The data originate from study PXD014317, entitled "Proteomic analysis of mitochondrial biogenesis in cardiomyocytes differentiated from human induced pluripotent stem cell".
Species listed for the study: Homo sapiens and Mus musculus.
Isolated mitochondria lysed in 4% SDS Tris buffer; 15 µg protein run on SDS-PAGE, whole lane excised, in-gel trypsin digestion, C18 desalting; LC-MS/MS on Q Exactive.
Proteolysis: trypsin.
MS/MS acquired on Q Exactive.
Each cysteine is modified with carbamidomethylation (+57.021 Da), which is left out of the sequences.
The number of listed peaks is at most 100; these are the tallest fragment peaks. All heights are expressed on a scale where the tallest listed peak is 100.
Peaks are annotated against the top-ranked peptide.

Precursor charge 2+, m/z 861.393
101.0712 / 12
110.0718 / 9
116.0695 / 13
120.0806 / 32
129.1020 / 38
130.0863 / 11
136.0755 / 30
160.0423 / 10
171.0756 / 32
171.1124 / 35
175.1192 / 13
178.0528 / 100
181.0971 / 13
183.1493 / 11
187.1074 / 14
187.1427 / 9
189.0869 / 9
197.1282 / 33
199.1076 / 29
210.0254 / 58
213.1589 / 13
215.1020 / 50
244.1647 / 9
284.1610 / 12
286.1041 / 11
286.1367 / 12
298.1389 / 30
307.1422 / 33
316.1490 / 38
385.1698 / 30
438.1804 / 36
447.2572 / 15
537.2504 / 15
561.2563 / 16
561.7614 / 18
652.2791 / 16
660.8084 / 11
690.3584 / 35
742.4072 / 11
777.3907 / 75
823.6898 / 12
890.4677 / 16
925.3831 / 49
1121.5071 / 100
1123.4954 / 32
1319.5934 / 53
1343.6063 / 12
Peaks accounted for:
- 307.1422: y2 +CK
- 438.1804: y3 +M
- 537.2504: y4 +V
- 652.2791: y5 +D
- 925.3831: y7 +SW
- 1121.5071: y9 +PV
- 561.2563: y9²⁺
- 215.1020: b2 +VD
- 316.1490: b3 +T
- 129.1020: y1-H2O
- 130.0863: y1-NH3
- 298.1389: b3-H2O
- 385.1698: b4-H2O
- 187.1074: a2
- 284.1610: int. PVS
- 286.1367: int. TSP
- 561.7614: y9²⁺+i
Match: VDTSPTPVSWDVMCK [99%]
Modified residues: only the fixed ones
Chemical formula: C74H116N18O25S2
Bonds covered: 8 of 14
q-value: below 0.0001
Neutral mass: 1720.771 Da
Order not fixed by the main ion series: V1-D2, S4-T6, P7-V8, S9-W10, C14-K15